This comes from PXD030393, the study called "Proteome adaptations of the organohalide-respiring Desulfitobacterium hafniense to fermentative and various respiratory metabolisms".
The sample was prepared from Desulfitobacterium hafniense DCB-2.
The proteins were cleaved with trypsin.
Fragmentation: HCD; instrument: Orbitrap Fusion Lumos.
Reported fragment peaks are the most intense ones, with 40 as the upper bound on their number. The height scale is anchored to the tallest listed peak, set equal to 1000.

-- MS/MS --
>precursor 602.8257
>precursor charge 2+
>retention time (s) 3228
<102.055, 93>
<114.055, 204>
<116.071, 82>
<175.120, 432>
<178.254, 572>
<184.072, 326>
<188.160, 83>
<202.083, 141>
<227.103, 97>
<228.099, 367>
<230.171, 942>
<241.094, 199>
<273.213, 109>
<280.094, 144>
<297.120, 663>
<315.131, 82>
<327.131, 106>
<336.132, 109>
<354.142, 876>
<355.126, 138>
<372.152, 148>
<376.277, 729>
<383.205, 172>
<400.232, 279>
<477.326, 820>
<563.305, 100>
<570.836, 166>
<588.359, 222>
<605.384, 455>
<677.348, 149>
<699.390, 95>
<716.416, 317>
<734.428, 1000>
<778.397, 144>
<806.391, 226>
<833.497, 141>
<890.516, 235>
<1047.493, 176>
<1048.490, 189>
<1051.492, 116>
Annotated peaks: 102.055 -> immonium E, 114.055 -> b1, 184.072 -> internal NS-H2O, 202.083 -> internal NS, 228.099 -> b2, 230.171 -> cleaved tag, 297.120 -> b3-H2O, 315.131 -> b3, 354.142 -> b4-H2O, 355.126 -> b4-NH3, 372.152 -> b4, 376.277 -> y1, 477.326 -> y2, 588.359 -> y3-NH3, 605.384 -> y3, 716.416 -> y4-H2O, 734.428 -> y4, 833.497 -> y5, 890.516 -> y6
Possible identities:
1) [Acetyl]-ANSGVEQTK[TMT6plex]	0.99
Modifications: acetylation on the N-terminus and a TMT 6/10/11-plex tag on K9
Precursor mass error: +5.8 ppm
Backbone bonds with an ion: 8 of 8